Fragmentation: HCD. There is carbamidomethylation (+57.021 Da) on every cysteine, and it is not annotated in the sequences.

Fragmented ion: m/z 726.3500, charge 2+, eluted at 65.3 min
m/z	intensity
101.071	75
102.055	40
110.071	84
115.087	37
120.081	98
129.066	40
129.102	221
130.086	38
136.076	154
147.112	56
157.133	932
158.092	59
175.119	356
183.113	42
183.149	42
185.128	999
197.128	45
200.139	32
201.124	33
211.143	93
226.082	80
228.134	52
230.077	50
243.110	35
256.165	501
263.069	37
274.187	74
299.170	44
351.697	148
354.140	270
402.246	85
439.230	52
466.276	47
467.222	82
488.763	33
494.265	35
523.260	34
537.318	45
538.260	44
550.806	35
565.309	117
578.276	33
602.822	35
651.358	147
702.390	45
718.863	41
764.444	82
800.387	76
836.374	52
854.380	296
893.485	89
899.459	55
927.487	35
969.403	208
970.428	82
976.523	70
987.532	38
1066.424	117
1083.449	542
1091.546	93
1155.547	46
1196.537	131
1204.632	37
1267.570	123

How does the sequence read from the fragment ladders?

The precursor sits at m/z 726.3500 with charge 2+, so the neutral mass is 1450.685 Da.

We read the y series from the C-terminus, starting from water plus a proton (19.018):
y1 175.119: +156.101 = R
y2 274.187: +99.068 = V
y3 402.246: +128.059 = Q
y4 565.309: +163.063 = Y
y6 854.380: +289.071 = tentatively C(+57.02) + E, order unknown
y7 969.403: +115.023 = D
y8 1083.449: +114.046 = N
y9 1196.537: +113.088 = L/I
y10 1267.570: +71.033 = A
MH+ minus the last y ion: 184.12 = tentatively A + L/I, order unknown

The b-ion series, read from the N-terminus, with a start of 1.007 (one proton):
b2 185.128: +184.121 = tentatively A + L/I, order unknown
b3 256.165: +71.037 = A

What the steps support is (184.121 Da)ALND(289.071 Da)YQVR; they leave the rest open. L is written for L/I.

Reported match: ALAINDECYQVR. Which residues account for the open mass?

184.121 Da is AL, whose residues add up to 184.121.
289.071 Da is EC[Carbamidomethyl], whose residues add up to 289.073.
Peptide mass: 1450.687 Da (calculated).

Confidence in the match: 99%
Fragment ions: {"imm Q": 101.071, "imm E": 102.055, "imm Y": 136.076, "a2": 157.133, "y1-NH3": 158.092, "y1": 175.119, "b2": 185.128, "int. IN-CO": 200.139, "int. IN": 228.134, "int. ND": 230.077, "b3": 256.165, "y2": 274.187, "int. AIN": 299.170, "y3": 402.246, "y4": 565.309, "y6-H2O": 836.374, "y6": 854.380, "y7": 969.403, "y8-NH3": 1066.424, "y8": 1083.449, "y9": 1196.537, "y10": 1267.570}